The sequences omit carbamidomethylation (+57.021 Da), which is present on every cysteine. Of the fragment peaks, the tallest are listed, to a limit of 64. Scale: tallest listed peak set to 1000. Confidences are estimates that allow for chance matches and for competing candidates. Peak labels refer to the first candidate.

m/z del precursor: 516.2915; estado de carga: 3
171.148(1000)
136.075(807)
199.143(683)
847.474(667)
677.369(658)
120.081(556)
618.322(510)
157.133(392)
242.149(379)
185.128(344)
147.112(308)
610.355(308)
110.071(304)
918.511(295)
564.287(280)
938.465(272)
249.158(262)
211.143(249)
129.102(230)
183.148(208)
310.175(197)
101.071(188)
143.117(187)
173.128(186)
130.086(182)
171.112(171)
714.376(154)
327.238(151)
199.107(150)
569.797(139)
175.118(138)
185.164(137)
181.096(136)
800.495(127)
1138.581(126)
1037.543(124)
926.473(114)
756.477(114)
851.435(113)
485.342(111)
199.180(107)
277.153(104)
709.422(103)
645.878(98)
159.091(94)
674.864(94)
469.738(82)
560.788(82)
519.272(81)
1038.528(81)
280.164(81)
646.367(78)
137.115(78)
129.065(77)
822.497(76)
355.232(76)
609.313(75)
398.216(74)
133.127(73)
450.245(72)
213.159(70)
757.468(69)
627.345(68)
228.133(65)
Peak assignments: [(147.11, "y(1) +K"), (310.18, "y(2) +Y"), (627.35, "y(5) +GFL"), (714.38, "y(6) +S"), (851.44, "y(7) +H"), (938.47, "y(8) +S"), (469.74, "y(8)^2+"), (1037.54, "y(9) +V"), (519.27, "y(9)^2+"), (1138.58, "y(10) +T"), (569.80, "y(10)^2+"), (618.32, "y(11)^2+ +P"), (674.86, "y(12)^2+ +L"), (199.14, "b(2) +VV"), (129.10, "y(1)-H2O"), (130.09, "y(1)-NH3"), (277.15, "y(4)-NH3^2+"), (560.79, "y(10)-H2O^2+"), (609.31, "y(11)-H2O^2+"), (171.15, "a(2)"), (171.11, "internal PT-CO"), (181.10, "internal PT-H2O"), (183.15, "internal LP-CO"), (185.16, "internal VL-CO"), (199.11, "internal PT"), (211.14, "internal LP"), (213.16, "internal VL"), (110.07, "H immonium"), (120.08, "F immonium"), (136.08, "Y immonium")]
Peptide: VVLPTVSHSGFLYK (high, 99%)
Chemical formula: C74H115N17O19; Mass error: -1.8 ppm; Share of listed intensity explained: 54%; Bond coverage: 10 of 13; Neutral mass: 1545.853 Da; Order taken from the database: G10-L12
Likely also present: LAGIINFQR, charge 2, m/z 516.30; its peaks: y(1) 175.12, b(2) 185.13, b(3) 242.15, b(4) 355.23, y(3) 450.25, y(4) 564.29, y(5) 677.37, y(7) 847.47, y(8) 918.51

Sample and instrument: The sample was obtained from Homo sapiens. The fragmentation method was HCD.